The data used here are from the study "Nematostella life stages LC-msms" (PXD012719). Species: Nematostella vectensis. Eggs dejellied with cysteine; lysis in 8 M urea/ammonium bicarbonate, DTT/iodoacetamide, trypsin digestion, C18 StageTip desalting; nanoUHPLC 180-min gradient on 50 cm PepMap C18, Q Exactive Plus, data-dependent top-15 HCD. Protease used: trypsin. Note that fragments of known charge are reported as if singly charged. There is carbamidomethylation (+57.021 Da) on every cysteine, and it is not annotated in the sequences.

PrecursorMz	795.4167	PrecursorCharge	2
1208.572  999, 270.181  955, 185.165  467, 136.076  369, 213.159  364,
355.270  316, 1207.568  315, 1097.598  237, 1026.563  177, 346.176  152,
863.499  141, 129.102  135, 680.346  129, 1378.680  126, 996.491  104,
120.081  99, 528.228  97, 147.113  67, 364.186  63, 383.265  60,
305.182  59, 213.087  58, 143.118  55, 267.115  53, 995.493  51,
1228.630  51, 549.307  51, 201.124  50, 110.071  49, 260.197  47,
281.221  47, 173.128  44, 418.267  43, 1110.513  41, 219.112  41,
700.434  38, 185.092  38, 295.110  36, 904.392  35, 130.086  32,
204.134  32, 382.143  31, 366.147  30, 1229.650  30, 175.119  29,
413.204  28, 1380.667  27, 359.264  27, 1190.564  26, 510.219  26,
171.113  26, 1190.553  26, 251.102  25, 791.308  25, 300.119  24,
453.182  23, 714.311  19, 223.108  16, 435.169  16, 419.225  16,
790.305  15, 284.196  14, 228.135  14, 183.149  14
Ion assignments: 129.102 is y1-H2O; 130.086 is y1-NH3; 147.113 is y1; 185.165 is a2; 204.134 is y2; 213.159 is b2; 270.181 is b3; 300.119 is int(PDS); 305.182 is y3; 355.270 is a4; 383.265 is b4; 413.204 is int(LPDS); 418.267 is y4; 528.228 is int(PDSLD); 549.307 is y5; 680.346 is y6; 995.493 is y9; 1110.513 is y10; 1190.553 is y11-NH3; 1207.568 is y11
Suggested sequence: LVGLPDSLDMMLTGK, probability 0.99
Theoretical neutral mass: 1588.8205 Da; Matched intensity: 48%; Backbone bonds with an ion: 11 of 14; Source protein: enoyl-CoA hydratase (NEMVEDRAFT_v1g189124, A7SF39); Protein's organism: Nematostella vectensis; Measured neutral mass: 1588.819 Da; Residues the ladder does not order: L1-V2, S7-D9